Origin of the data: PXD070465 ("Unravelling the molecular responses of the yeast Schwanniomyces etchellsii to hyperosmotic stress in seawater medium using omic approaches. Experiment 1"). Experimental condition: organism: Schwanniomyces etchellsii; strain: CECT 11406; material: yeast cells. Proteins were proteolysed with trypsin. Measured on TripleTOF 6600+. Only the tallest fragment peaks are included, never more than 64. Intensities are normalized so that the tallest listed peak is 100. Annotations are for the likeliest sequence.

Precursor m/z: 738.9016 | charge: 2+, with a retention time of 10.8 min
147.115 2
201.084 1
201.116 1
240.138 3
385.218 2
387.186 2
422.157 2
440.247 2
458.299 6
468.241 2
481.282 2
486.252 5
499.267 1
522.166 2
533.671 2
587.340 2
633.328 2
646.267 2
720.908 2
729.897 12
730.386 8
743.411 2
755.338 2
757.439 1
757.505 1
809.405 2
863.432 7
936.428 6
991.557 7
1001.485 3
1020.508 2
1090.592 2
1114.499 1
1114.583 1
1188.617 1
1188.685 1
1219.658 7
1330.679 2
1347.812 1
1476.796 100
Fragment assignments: y1 +K (147.115); y4 +PLT (458.299); y5 +E (587.340); y8 +KEF (991.557); y10 +EV (1219.658); b3 +EKE (387.186); b4 +V (486.252); b11 (1330.679); b2-H2O (240.138); b4-H2O (468.241); b8-H2O (1001.485); precursor-H2O^2 (729.897); precursor-NH3^2 (730.386); precursor (1476.796)
Candidate: EKEVKEFEPLTK (0.99)
Modifications: none; Molecular formula: C67H109N15O22; Calculated mass: 1475.7872 Da; Error: +1.0 ppm; Observed mass: 1475.789 Da